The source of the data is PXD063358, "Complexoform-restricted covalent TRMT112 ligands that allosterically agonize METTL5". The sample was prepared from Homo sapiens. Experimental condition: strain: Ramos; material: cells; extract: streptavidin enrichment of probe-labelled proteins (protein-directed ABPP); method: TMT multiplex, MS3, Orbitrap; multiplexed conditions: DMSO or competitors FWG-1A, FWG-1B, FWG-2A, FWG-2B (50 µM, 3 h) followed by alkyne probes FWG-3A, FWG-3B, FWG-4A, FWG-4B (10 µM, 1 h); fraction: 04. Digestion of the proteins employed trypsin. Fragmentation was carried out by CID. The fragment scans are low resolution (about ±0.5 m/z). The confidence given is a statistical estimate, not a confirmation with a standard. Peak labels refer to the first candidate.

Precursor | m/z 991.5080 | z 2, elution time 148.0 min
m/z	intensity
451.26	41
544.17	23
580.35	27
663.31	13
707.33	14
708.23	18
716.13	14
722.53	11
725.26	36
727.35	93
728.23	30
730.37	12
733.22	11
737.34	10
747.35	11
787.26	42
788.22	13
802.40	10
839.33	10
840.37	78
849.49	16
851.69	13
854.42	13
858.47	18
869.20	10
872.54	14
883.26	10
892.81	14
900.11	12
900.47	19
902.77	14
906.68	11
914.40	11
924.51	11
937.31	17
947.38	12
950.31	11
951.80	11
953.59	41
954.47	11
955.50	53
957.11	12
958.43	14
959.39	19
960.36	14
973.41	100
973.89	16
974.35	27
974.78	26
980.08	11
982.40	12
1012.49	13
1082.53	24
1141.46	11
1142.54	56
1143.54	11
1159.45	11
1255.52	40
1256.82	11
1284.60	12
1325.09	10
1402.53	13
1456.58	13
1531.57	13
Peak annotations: y1 451.26, y2 580.35, y3 727.35, y4 840.37, y5 953.59, y6 1082.53, b4 544.17, b6 787.26, b7 900.47, b9 1142.54, b10 1255.52, b11 1402.53, b12 1531.57, b7-NH3 883.26, prec-H2O++ 982.40, y3 isotope 728.23, b6 isotope 788.22, y5 isotope 954.47, b9 isotope 1143.54
Suggested sequence: (ac)-MEQLNELELLM(ox)EK(tmtpro) 0.99
Modified residues: acetylation on the N-terminus, oxidation on M11 and a TMTpro tag on K13
Explained intensity: 44%
Bond coverage: 8 of 12
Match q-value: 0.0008
Source protein: DNA replication ATP-dependent helicase/nuclease DNA2 (DNA2, P51530)
Location: 1-13
Precursor neutral mass: 1981.001 Da